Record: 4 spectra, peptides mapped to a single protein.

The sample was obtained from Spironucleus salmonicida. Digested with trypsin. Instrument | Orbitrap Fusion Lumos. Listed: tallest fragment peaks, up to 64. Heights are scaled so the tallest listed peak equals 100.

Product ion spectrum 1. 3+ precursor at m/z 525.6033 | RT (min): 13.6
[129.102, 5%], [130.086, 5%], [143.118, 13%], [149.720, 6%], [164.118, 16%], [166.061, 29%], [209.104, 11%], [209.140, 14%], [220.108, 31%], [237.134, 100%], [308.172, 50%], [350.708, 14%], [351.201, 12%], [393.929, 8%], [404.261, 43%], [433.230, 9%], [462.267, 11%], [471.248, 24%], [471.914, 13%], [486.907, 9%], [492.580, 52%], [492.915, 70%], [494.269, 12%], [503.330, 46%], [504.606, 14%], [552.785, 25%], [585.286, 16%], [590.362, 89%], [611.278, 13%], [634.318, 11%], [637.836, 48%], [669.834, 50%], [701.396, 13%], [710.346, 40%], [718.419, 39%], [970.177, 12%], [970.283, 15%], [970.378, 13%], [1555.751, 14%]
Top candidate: VHAVSTDM(ox)QSVTRK (confident)
Explained peaks: {"y1-H2O+": 129.102, "y1-NH3+": 130.086, "internal HA": 209.104, "a2+": 209.140, "b2+": 237.134, "b3+": 308.172, "y6-H2O++": 350.708, "y6-NH3++": 351.201, "y3+": 404.261, "y7++": 433.230, "y13+++": 492.580, "y13+++ isotope": 492.915, "b5+": 494.269, "y4+": 503.330, "y5+": 590.362, "y11++": 634.318, "y12-CH4SO++": 637.836, "y12++": 669.834, "y6-NH3+": 701.396, "b7+": 710.346, "y6+": 718.419}

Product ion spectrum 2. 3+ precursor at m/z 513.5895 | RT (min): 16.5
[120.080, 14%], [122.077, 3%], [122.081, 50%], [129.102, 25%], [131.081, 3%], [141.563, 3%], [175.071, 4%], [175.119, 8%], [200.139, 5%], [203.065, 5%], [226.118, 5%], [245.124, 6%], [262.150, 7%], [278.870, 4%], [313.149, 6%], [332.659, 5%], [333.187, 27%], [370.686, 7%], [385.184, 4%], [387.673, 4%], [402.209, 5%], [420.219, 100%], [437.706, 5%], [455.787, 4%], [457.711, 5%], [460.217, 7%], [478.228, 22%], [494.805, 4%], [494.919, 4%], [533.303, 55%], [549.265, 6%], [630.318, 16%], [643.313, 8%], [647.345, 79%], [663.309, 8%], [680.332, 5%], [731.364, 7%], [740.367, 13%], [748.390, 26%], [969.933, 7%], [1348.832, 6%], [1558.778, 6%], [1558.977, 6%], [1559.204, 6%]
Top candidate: SDKFANQTNLSASR (confident)
Explained peaks: {"immonium F": 120.080, "a2+": 175.071, "y1+": 175.119, "b2+": 203.065, "y2-NH3+": 245.124, "y2+": 262.150, "b3-H2O+": 313.149, "y3+": 333.187, "b7-NH3++": 387.673, "y4-H2O+": 402.209, "y4+": 420.219, "b8-H2O++": 437.706, "b4-H2O+": 460.217, "b4+": 478.228, "y5+": 533.303, "b5+": 549.265, "y6-NH3+": 630.318, "y6+": 647.345, "b6+": 663.309, "y7-NH3+": 731.364, "y7+": 748.390}

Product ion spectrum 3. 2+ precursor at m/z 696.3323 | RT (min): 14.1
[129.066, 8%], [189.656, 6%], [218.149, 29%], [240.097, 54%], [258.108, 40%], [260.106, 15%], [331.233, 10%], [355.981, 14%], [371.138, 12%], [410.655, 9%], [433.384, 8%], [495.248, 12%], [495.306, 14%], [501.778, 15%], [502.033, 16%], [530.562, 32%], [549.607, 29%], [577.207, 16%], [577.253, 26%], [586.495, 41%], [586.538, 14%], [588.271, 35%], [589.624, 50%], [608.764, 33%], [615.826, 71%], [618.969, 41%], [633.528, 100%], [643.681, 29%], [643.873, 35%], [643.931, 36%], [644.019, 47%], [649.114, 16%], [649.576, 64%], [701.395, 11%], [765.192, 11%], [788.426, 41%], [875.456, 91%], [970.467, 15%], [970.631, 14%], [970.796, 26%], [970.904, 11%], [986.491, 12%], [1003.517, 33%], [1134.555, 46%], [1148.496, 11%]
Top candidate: EQMQSSNQQIAK (confident)
Explained peaks: {"y2+": 218.149, "b2-H2O+": 240.097, "b2+": 258.108, "y3+": 331.233, "b3-H2O+": 371.138, "y6+": 701.395, "y7+": 788.426, "y8+": 875.456, "y9-NH3+": 986.491, "y9+": 1003.517, "y10+": 1134.555}

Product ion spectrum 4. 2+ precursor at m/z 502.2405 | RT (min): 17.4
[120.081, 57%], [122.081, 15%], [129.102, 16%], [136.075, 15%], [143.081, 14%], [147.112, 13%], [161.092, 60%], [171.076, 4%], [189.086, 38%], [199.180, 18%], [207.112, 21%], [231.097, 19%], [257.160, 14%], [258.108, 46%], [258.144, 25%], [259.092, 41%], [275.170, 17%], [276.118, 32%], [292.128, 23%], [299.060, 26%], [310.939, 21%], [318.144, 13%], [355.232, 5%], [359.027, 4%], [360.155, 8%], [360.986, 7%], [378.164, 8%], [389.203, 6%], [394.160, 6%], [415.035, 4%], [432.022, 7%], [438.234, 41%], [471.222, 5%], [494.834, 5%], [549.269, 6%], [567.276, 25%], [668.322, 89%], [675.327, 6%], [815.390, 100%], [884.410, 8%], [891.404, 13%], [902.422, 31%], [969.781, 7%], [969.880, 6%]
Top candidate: TSFTEYQK (confident)
Explained peaks: {"immonium F": 120.081, "y1-H2O+": 129.102, "immonium Y": 136.075, "y1+": 147.112, "a2+": 161.092, "b2-H2O+": 171.076, "b2+": 189.086, "internal TE": 231.097, "y2-H2O+": 257.160, "y2-NH3+": 258.144, "y2+": 275.170, "internal YQ": 292.128, "b3-H2O+": 318.144, "internal FTE-H2O": 360.155, "internal FTE": 378.164, "internal TEY": 394.160, "y3+": 438.234, "y4-H2O+": 549.269, "y4+": 567.276, "y5+": 668.322, "y6+": 815.390, "y7-H2O+": 884.410, "y7+": 902.422}

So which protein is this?
Uncharacterized protein (SS50377_14156, V6LYH7).

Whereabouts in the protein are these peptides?
TSFTEYQK (19-26), SDKFANQTNLSASR (85-98), VHAVSTDMQSVTRK (227-240), EQMQSSNQQIAK (280-291).

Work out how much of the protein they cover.
13%, that is 48 of 371 residues.